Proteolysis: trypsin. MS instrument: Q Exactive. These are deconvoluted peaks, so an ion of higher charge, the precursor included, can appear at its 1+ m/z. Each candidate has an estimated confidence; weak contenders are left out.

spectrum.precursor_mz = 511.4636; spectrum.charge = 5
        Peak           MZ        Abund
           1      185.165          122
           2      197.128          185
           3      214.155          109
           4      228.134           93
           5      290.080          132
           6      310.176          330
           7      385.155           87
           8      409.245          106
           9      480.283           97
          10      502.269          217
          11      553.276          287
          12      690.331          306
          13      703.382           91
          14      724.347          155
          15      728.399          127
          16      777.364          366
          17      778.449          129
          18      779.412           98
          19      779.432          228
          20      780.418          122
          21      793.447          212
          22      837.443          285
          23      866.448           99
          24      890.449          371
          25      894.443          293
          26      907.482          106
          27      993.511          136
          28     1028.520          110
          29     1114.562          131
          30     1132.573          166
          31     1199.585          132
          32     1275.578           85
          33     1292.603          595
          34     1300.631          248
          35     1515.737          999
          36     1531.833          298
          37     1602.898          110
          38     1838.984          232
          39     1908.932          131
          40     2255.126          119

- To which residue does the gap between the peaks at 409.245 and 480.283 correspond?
  The two peaks differ by 71.038; this matches alanine (A), residue mass 71.037.

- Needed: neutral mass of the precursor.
  With 1.00728 as the proton mass, (m/z − 1.00728) × 5 = 2552.282 Da.

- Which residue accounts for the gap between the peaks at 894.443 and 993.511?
  Subtraction gives 99.068, which matches the residue mass of valine (V) (99.068).

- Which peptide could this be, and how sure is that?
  {"VAQSDKHQVLFTGNHYTFAVYK": "high, 99%"}

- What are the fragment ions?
  - y2, 310.176
- y3, 409.245
- y4, 480.283
- y6, 728.399
- a8, 866.448
- b8, 894.443
- b9, 993.511
- y8, 1028.520
- y10, 1199.585
- y11, 1300.631
- b17-H2O, 1908.932
- y19, 2255.126

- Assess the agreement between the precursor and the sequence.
  With a calculated m/z of 511.4635, the error comes to +0.2 ppm.

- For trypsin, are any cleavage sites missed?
  1 left uncut: after K6.

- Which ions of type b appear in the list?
  b8 and b9.